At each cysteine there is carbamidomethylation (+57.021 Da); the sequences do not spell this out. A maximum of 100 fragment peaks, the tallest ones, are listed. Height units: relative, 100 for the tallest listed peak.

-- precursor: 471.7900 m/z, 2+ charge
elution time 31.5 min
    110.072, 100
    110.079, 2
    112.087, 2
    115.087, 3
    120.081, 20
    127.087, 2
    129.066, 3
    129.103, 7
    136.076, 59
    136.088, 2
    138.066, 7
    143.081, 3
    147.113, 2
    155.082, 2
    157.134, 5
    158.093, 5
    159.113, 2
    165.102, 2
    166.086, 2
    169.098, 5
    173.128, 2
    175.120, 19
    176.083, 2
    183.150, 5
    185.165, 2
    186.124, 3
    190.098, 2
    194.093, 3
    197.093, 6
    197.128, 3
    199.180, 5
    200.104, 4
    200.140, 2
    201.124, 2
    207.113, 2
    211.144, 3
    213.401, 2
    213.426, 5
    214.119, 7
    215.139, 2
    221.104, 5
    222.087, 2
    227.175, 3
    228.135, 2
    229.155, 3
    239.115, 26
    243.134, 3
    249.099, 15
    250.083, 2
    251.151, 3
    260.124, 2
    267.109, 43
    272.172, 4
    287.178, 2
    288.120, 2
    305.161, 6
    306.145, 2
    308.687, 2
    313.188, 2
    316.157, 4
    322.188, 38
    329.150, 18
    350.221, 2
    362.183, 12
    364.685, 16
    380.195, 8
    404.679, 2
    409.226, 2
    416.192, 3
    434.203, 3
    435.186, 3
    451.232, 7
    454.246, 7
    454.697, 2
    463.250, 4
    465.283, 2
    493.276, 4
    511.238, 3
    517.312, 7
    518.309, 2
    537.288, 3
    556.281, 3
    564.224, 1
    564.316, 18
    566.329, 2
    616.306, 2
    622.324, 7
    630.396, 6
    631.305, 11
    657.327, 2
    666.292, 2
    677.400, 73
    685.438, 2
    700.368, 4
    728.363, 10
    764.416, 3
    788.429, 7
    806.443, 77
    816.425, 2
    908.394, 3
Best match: GAALITAVAR
Estimated probability: 0.90
PTMs: none | Calculated mass: 941.5658 Da | Error: -0.4 ppm | Bonds covered: 5 of 9 | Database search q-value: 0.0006 | Source protein: Hexokinase-2 (hkdc1, B8A5H6) | Location: 900-909 | Neutral mass: 941.565 Da | Order not fixed by the main ion series: G1-A2, T6-A9
Peak identities: 175.120 = y_1, 517.312 = y_5, 630.396 = y_6, 129.066 = b_2, 200.104 = b_3, 313.188 = b_4, 158.093 = y_1-NH3, 112.087 = imm R-NH3

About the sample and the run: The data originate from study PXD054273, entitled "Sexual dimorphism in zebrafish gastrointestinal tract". Taxonomy: Danio rerio. GI tract homogenized in 1% SDS with sonication; proteins run ~2 cm into 12% SDS-PAGE, in-gel reduction, alkylation and trypsin digestion; peptides extracted with formic acid/acetonitrile; label-free LC-MS/MS on Q Exactive HF. Recorded for this sample: material: gastrointestinal tract. Protein cleavage by trypsin. How were the spectra acquired? On Q Exactive HF, using HCD.